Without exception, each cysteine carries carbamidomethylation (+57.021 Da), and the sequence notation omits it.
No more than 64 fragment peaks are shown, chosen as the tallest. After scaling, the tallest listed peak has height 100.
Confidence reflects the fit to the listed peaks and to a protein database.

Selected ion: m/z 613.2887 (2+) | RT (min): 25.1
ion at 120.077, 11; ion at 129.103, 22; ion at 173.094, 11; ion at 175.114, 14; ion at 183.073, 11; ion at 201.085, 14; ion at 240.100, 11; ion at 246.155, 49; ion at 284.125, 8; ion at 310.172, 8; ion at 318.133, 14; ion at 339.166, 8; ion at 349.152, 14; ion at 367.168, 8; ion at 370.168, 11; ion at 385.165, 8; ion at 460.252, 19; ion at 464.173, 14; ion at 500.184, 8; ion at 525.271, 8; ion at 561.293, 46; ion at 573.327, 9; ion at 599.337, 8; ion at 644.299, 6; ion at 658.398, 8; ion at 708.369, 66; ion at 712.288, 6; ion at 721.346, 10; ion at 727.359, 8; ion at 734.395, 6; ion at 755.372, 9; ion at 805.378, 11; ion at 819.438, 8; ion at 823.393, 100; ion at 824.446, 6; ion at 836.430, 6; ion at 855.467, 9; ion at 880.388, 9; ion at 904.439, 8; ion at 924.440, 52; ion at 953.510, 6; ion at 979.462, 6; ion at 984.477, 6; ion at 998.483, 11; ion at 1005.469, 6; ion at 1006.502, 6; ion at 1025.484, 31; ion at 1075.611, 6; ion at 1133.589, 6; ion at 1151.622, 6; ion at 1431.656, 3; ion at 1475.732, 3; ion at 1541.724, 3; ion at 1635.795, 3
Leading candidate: EATTDFTVDAR
Confidence: secure
Modified residues: none
Chemical formula: C51H80N14O21
Explained intensity: 56%
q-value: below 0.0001
Measured neutral mass: 1224.563 Da
Annotation:
246.155 → y(2)
460.252 → y(4)
561.293 → y(5)
708.369 → y(6)
823.393 → y(7)
924.440 → y(8)
1025.484 → y(9)
201.085 → b(2)
805.378 → y(7)-H2O
183.073 → b(2)-H2O
284.125 → b(3)-H2O
385.165 → b(4)-H2O
173.094 → a(2)

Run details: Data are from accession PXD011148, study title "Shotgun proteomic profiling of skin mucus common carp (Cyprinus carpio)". The sample was prepared from Cyprinus carpio. The study examines how common carp skin mucus proteins change after exposure to the ciliate parasite Ichthyophthirius multifiliis. Fish were exposed by cohabitation with naturally infected gourami, and their skin mucus was sampled at 1 and 9 days post-exposure, alongside non-exposed controls (3 fish per group). Sample details: material: skin mucus; treatment: Ichthyophthirius multifiliis exposure by cohabitation; time: 9 days post-exposure; group: exposed 9 days. Proteins were cut into peptides with trypsin. The instrument in this experiment was TripleTOF 5600.